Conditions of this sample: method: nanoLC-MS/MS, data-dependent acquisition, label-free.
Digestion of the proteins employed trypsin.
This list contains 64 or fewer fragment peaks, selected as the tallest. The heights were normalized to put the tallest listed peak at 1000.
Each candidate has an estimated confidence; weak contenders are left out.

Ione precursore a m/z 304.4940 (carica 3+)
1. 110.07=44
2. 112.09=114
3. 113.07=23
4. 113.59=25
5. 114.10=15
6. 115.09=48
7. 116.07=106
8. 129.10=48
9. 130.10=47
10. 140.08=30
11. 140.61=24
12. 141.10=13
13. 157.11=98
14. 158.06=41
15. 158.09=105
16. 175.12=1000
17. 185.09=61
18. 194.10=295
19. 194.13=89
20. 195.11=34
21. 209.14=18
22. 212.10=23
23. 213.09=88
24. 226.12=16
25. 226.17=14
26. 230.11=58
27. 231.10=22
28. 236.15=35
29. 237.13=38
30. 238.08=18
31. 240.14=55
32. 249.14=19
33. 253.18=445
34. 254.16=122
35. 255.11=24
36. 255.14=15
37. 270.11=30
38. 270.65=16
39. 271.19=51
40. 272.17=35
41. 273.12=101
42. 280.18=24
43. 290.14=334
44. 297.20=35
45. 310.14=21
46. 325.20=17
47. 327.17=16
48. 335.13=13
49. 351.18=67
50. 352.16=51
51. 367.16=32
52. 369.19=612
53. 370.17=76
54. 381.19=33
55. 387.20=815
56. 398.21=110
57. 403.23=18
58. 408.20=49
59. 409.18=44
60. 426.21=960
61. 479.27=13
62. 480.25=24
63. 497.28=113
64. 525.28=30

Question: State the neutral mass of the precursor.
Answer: That works out to 910.460 Da: (m/z − 1.00728) × 3.

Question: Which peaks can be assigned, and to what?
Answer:
y1: 175.12
y2: 290.14
y3: 387.20
y3 2+: 194.10
b2: 254.16
b3: 369.19
b4: 426.21
b5: 525.28
y1-H2O: 157.11
y1-NH3: 158.09
y2-NH3: 273.12
y3-NH3: 370.17
b2-H2O: 236.15
b2-NH3: 237.13
b3-H2O: 351.18
b3-NH3: 352.16
b4-H2O: 408.20
b4-NH3: 409.18
a2: 226.17
a4: 398.21
a5: 497.28
int. PD-CO: 185.09
int. PD: 213.09
int. PDG: 270.11
immonium R-NH3: 112.09

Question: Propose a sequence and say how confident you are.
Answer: RPDGVPDR - 99%